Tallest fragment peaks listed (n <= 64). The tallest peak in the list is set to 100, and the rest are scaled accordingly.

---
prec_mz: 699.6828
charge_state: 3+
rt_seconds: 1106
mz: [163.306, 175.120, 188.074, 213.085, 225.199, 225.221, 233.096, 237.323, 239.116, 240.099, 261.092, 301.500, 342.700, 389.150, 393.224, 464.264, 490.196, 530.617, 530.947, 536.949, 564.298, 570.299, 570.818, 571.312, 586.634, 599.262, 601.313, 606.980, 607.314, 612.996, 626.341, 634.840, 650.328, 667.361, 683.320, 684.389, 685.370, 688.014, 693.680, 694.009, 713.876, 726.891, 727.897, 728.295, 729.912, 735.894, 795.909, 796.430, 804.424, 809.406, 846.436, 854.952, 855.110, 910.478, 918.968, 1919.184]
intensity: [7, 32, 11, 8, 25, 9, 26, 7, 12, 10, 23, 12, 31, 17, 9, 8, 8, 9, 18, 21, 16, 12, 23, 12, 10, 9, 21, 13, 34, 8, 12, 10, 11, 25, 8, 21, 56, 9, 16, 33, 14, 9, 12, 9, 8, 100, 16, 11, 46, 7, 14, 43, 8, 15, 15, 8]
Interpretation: MEQTHTTQGGVAATPGAQRR
Confidence in the match: 0.99
Mods: none | Monoisotopic mass: 2096.0181 Da | Error: +4.0 ppm | Matched intensity: 63% | Taxon: Streptomyces peucetius
Assignments: 175.120 y1, 233.096 a2, 239.116 int. TH, 261.092 b2, 342.700 y6++, 389.150 b3, 393.224 y7++, 464.264 y9++, 490.196 b4, 570.299 y17+++, 570.818 y12++, 626.341 y13-NH3++, 634.840 y13++, 667.361 y6-NH3, 684.389 y6, 685.370 y14++, 693.680 p-H2O+++, 694.009 p-NH3+++, 726.891 y15-H2O++, 735.894 y15++, 795.909 y16-NH3++, 804.424 y16++, 846.436 y17-NH3++, 854.952 y17++, 910.478 y9-NH3, 918.968 y18++

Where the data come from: The sample derives from Streptomyces peucetius subsp. caesius. Digestion: trypsin. Which instrument and fragmentation? Q Exactive HF and HCD.